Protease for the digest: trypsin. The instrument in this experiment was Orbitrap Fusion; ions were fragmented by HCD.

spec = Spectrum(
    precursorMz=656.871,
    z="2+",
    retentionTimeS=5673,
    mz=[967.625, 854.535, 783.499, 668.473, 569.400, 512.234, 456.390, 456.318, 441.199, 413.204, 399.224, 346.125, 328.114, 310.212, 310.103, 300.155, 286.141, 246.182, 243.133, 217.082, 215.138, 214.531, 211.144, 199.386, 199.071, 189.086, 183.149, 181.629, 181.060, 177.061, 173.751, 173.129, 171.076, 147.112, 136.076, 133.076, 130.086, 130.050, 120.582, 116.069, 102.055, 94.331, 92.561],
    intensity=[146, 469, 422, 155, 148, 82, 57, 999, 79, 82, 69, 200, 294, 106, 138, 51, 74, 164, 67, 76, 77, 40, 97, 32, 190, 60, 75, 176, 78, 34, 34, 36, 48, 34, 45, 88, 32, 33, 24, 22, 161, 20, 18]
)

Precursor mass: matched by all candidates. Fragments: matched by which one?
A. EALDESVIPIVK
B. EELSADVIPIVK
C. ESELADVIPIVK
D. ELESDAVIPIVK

(C)
Matched b and y ions: 5 for A, 7 for B, 10 for C and 7 for D.

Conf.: confident, 99%
Interpreted peaks:
mz,ion
102.055,a1
130.086,y1-17
147.112,y1
183.149,int. IP-28
189.086,a2
199.071,b2-18
211.144,int. IP
215.138,int. EL-28
217.082,b2
243.133,int. EL
246.182,y2
286.141,int. ADV
300.155,int. LAD
310.212,int. VIP
328.114,b3-18
346.125,b3
399.224,int. LADV
441.199,b4-18
456.318,y4
512.234,b5-18
569.400,y5
668.473,y6
783.499,y7
854.535,y8
967.625,y9